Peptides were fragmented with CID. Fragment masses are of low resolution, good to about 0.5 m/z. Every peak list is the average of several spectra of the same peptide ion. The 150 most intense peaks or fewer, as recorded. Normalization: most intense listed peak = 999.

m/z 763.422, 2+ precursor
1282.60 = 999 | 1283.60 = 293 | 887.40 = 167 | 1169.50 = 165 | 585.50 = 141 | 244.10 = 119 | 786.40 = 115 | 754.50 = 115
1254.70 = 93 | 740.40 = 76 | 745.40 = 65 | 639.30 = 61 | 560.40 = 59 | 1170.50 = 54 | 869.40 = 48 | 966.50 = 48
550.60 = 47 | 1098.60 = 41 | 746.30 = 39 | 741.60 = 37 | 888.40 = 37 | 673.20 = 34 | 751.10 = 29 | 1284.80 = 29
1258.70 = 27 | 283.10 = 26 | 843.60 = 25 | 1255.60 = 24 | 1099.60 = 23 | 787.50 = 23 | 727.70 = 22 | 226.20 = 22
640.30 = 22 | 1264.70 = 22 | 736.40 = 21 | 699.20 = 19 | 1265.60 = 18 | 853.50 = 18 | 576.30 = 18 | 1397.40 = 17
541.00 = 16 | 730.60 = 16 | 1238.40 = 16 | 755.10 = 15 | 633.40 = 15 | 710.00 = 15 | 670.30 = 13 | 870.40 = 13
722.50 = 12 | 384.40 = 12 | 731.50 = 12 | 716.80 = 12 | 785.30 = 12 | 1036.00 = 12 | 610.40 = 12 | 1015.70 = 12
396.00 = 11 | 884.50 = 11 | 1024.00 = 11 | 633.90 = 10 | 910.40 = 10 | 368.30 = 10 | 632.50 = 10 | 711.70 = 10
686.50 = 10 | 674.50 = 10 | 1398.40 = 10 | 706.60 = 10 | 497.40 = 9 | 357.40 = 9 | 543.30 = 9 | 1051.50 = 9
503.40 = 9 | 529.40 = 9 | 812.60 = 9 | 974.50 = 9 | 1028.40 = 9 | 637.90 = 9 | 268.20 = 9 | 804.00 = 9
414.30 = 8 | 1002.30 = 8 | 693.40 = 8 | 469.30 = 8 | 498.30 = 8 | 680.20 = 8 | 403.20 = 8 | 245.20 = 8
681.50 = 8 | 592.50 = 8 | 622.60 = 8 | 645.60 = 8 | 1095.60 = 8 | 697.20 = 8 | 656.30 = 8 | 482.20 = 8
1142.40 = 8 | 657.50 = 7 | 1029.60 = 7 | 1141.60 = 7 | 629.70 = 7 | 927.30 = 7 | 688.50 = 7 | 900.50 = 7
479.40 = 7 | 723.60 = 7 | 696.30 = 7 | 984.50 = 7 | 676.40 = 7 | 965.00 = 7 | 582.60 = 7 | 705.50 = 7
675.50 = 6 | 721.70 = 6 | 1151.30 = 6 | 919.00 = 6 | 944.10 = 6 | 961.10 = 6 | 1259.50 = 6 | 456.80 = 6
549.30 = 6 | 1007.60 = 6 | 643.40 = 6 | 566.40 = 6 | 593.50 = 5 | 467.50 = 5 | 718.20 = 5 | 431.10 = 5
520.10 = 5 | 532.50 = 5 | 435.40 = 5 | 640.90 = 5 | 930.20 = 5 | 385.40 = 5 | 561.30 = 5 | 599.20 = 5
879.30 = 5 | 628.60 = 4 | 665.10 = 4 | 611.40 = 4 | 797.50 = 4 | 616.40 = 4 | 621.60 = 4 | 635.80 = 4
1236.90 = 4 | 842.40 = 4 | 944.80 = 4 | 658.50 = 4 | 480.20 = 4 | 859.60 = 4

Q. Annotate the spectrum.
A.
b11	1282.60
b11 M+1	1283.60
b7	887.40
b10	1169.50
b10++	585.50
y2	244.10
b6	786.40
parent-H2O++	754.50
a11	1254.70
y7	740.40
y6	639.30
b10 M+1	1170.50
b7-H2O	869.40
b9	1098.60
y7 M+1	741.60
b7 M+1	888.40
b5	673.20
y11	1258.70
b9 M+1	1099.60
b6 M+1	787.50
y2-H2O	226.20
y6 M+1	640.30
b11-H2O	1264.70
y11 M+1	1259.50

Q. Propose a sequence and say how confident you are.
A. Q[Gln->pyro-Glu]RYEILTPNAIPK - 99%

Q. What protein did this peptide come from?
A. Myosin-10 (Myh10, Q9JLT0), residues 726 to 738.

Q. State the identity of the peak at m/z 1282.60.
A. At m/z 1282.60: b11, corresponding to the first 11 residues (QRYEILTPNAI), charge 1+.

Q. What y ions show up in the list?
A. y2, y6, y7 and y11.